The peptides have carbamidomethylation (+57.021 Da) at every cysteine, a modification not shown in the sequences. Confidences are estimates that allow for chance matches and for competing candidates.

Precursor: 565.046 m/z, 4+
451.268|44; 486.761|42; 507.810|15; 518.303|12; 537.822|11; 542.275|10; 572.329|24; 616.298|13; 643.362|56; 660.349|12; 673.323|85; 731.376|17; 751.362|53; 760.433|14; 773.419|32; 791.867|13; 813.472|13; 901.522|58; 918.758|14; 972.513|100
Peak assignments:
ion	m/z
y8 2+	486.761
y9-H2O 2+	542.275
b5	572.329
b6	643.362
y11 2+	673.323
y13 2+	751.362
y6	760.433
b8	813.472
y8	972.513
Proposed sequence: KQAIMAIGVDEEPDNKTLER (fairly confident)
Molecular formula: C95H161N27O34S
Calculated monoisotopic mass: 2256.1420 Da
Explained intensity: 62%
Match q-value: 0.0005
Source protein: D-3-phosphoglycerate dehydrogenase 2, chloroplastic (PGDH2, O04130)
Location: 590-609
Precursor neutral mass: 2256.155 Da
Residues whose order the peaks leave open: K1-M5, D10-E12, P13-D14, N15-R20

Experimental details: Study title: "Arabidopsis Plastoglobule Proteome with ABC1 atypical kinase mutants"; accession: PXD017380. Organism: Arabidopsis thaliana. Proteins were proteolysed with trypsin. For these measurements the instrument was Q Exactive.